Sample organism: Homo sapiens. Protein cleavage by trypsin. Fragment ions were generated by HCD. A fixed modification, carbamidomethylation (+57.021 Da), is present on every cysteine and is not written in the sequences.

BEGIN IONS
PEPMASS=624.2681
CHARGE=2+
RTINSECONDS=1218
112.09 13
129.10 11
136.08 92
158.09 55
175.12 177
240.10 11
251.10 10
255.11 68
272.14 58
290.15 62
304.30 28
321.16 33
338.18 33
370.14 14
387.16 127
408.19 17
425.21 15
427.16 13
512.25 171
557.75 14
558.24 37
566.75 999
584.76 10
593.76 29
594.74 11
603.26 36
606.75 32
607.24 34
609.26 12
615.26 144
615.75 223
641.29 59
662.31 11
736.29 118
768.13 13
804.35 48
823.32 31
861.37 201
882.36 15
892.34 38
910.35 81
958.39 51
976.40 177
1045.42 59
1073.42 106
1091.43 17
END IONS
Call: DRDGYESSYR
Conf.: firm
Explained intensity: 92%
Organism: Homo sapiens
Precursor neutral mass: 1246.522 Da
Order not shown by the fragments: none
Identified fragments: immonium R-NH3 (112.09); immonium Y (136.08); y1-NH3 (158.09); y1 (175.12); SY internal (251.10); b2-NH3 (255.11); b2 (272.14); y2-NH3 (321.16); y2 (338.18); b3-NH3 (370.14); b3 (387.16); y3-NH3 (408.19); y3 (425.21); b4-NH3 (427.16); y4 (512.25); y9-H2O²⁺ (557.75); y9-NH3²⁺ (558.24); y9²⁺ (566.75); b5 (607.24); prec-H2O²⁺ (615.26); prec-NH3²⁺ (615.75); y5 (641.29); b6 (736.29); y6 (804.35); b7 (823.32); y7 (861.37); a8 (882.36); b8-H2O (892.34); b8 (910.35); y8-H2O (958.39); y8 (976.40); a9 (1045.42); b9 (1073.42)